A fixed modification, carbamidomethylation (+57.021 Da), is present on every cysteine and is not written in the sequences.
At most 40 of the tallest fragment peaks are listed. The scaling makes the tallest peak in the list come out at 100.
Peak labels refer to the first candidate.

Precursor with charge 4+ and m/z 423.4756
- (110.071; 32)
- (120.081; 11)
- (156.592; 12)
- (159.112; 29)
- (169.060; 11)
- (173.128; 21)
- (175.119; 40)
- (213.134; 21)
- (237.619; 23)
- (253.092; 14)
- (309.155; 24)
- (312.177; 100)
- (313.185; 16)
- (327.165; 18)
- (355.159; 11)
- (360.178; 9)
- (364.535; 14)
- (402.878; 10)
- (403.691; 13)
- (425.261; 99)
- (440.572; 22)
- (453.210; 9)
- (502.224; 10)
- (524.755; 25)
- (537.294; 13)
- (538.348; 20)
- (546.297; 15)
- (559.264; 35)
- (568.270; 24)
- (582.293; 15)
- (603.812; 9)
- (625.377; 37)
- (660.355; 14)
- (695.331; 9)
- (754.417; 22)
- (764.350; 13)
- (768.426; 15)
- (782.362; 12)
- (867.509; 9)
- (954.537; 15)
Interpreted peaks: y1 = 175.119, y2 = 312.177, y2++ = 156.592, y3 = 425.261, y3++ = 213.134, y4 = 538.348, y5 = 625.377, y6 = 754.417, y7 = 867.509, y8 = 954.537, y9++ = 546.297, y9+++ = 364.535, y10++ = 603.812, y10+++ = 402.878, y11++ = 660.355, y11+++ = 440.572, y9-H2O++ = 537.294, b2-NH3 = 169.060, b4-NH3 = 355.159, b6-H2O = 582.293, b7-H2O++ = 360.178, b8-H2O++ = 403.691, b10-H2O++ = 524.755, b11-H2O++ = 568.270, internal-DH = 253.092, internal-LDHS = 453.210, H immonium = 110.071
Best match: QGSVLDHSLESLIHR
Estimated probability: 0.99
Modifications: none
Chemical formula: C72H119N23O24
Calculated mass: 1689.8798 Da
Matched intensity: 73%
Protein: Mediator of RNA polymerase II transcription subunit 18 (MED18, Q9BUE0)
Location: 24-38
Organism: Homo sapiens
Observed mass: 1689.873 Da
Order not shown by the fragments: Q1-V4

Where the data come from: Derived from Homo sapiens. MS2 fragmentation method: HCD.